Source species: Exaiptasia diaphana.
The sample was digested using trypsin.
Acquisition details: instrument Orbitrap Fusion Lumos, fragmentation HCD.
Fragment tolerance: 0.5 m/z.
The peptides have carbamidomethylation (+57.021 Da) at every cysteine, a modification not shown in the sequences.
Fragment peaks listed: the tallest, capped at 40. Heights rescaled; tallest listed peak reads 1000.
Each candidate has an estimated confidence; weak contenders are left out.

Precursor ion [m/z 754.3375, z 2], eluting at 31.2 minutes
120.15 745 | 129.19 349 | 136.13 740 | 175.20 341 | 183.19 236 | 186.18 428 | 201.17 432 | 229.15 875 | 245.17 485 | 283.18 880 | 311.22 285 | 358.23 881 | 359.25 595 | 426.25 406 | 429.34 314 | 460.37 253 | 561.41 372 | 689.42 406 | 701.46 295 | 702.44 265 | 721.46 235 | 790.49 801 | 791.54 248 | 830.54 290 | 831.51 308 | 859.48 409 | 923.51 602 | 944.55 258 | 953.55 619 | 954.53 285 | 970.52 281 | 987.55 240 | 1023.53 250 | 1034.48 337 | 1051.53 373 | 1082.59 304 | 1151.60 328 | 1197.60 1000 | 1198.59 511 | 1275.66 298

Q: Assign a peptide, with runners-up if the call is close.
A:
#1 FYDEYTQTTPSR 99%

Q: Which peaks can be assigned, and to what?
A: y1 175.20, y4 460.37, y5 561.41, y6 689.42, y7 790.49, y8 953.55, y9 1082.59, y10 1197.60, b2 311.22, b3 426.25, a2 283.18, imm Y 136.13, y7 13C 791.54, y8 13C 954.53, y10 13C 1198.59

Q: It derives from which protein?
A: Dolichyl-diphosphooligosaccharide--protein glycosyltransferase subunit DAD1 (A0A913XAG4), residues 14 to 25.

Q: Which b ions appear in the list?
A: b2 and b3.

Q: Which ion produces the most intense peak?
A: mz=1197.60; ion=y10; description=the last 10 residues (DEYTQTTPSR), charge 1+

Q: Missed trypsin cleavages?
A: Missed sites: 0.